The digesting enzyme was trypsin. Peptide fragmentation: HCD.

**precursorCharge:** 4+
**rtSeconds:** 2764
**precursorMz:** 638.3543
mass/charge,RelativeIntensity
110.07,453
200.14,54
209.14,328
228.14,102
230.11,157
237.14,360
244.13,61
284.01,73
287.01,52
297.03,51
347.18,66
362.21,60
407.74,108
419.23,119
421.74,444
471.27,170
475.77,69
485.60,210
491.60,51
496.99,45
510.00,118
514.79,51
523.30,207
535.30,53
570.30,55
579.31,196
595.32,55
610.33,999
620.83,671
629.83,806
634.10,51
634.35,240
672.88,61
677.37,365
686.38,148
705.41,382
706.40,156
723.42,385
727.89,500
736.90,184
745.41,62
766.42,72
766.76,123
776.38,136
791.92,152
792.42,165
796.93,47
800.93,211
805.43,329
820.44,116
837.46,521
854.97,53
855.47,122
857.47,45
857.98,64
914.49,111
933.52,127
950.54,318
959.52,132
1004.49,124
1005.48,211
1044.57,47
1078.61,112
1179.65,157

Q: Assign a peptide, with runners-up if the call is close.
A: HVQVAVAHVSETITQLNLSGYRK - 99%

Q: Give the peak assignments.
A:
110.07: immonium H
200.14: internal VQ-CO
209.14: a2
228.14: internal VQ
230.11: internal TQ
237.14: b2
347.18: b3-H2O
362.21: y6 2+
419.23: y7 2+
421.74: b8 2+
471.27: b9 2+
475.77: y8 2+
491.60: b14 3+
514.79: b10 2+
523.30: y4
535.30: b5
579.31: b11 2+
610.33: y5
620.83: b12-H2O 2+
629.83: b12 2+
634.10: p-NH3 4+
677.37: b13-H2O 2+
686.38: b13 2+
705.41: b7
706.40: y6-NH3
723.42: y6
727.89: b14-H2O 2+
736.90: b14 2+
791.92: b15-H2O 2+
792.42: b15-NH3 2+
796.93: y14-NH3 2+
800.93: b15 2+
805.43: y14 2+
820.44: y7-NH3
837.46: y7
854.97: y15 2+
857.47: b16 2+
857.98: b16 2+ 13C
914.49: b17 2+
933.52: y8-NH3
950.54: y8
1078.61: y9
1179.65: y10